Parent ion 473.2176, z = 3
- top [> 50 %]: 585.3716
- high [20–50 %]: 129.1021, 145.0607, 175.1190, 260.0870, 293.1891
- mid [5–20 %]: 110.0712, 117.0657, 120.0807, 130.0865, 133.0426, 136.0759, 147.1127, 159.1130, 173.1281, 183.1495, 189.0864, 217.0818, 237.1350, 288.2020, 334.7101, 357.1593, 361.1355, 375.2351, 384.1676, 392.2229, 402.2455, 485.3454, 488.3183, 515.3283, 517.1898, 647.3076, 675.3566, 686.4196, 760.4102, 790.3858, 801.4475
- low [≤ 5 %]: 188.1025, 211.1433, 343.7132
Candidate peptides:
1) VHM(ox)PM(ox)DC(cam)INIR | 99%
Modifications: oxidation on M3, oxidation on M5 and carbamidomethylation on C7; Chemical formula: C57H96N18O18S3; Theoretical neutral mass: 1416.6312 Da; Precursor mass error: -0.2 ppm; Matched intensity: 20%; Backbone bonds with an ion: 8 of 10; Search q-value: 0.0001; Residues the ladder does not order: V1-H2, P4-M5
Interpreted peaks:
* 110.0712 = H immonium
* 133.0426 = C(cam) immonium
* 175.1190 = y1
* 237.1350 = b2
* 288.2020 = y2
* 384.1676 = b3
* 402.2455 = y3
* 515.3283 = y4
* 675.3566 = y5
* 790.3858 = y6
Looks chimeric with: SGDTPITVR (2+), giving b2 145.0607, b3 260.0870, b4 361.1355, y3 375.2351, y4 488.3183, y5 585.3716, y6 686.4196, y7 801.4475

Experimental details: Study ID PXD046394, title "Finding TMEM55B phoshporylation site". Taxonomy: Homo sapiens. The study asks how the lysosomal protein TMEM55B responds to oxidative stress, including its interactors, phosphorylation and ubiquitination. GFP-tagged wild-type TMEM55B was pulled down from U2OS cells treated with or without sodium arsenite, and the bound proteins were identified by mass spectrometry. Sample details: strain: U2OS; material: cells; genotype: TMEM55B wild type-GFP expression (adenovirus); extract: GFP pull-down, gel band, chymotrypsin digest. Mass spectrometer Orbitrap Fusion Lumos, fragmentation HCD.